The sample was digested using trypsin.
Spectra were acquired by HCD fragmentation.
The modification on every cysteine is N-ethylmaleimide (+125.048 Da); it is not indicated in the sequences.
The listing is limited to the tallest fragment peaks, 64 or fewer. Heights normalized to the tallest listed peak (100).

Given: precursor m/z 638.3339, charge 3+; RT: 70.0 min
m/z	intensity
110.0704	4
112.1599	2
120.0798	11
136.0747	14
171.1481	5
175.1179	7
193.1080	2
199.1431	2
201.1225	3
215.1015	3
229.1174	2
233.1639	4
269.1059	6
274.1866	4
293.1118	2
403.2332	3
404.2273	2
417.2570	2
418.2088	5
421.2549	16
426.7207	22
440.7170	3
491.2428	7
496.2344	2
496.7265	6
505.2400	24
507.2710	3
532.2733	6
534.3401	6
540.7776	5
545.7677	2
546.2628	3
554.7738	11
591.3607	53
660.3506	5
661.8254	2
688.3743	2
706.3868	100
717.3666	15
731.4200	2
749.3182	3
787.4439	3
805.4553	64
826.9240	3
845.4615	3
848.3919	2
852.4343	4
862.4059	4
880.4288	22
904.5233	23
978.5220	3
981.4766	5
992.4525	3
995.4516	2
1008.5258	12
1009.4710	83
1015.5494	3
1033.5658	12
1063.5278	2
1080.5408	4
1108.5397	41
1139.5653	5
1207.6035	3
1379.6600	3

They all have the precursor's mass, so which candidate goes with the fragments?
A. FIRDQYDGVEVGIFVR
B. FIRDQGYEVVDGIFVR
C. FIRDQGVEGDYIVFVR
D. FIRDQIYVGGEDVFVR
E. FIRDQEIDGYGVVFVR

Which one? B, FIRDQGYEVVDGIFVR.

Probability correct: 99%
Ion assignments: 120.0798 imm(F) | 136.0747 imm(Y) | 171.1481 internal VV-28 | 175.1179 y1 | 199.1431 internal VV | 201.1225 internal EV-28 | 215.1015 internal VD | 229.1174 internal EV | 233.1639 a2 | 274.1866 y2 | 293.1118 internal YE | 403.2332 y7(2+) | 404.2273 y3-17 | 417.2570 b3 | 421.2549 y3 | 440.7170 b7(2+) | 496.2344 b8-18(2+) | 496.7265 b8-17(2+) | 505.2400 b8(2+) | 534.3401 y4 | 545.7677 b9-18(2+) | 546.2628 b9-17(2+) | 554.7738 b9(2+) | 591.3607 y5 | 660.3506 b5 | 661.8254 b11(2+) | 688.3743 y6-18 | 706.3868 y6 | 717.3666 b6 | 787.4439 y7-18 | 805.4553 y7 | 826.9240 y14(2+) | 852.4343 a7 | 880.4288 b7 | 904.5233 y8 | 981.4766 a8 | 992.4525 b8-17 | 1009.4710 b8 | 1015.5494 y9-18 | 1033.5658 y9 | 1080.5408 a9 | 1108.5397 b9 | 1207.6035 b10 | 1379.6600 b12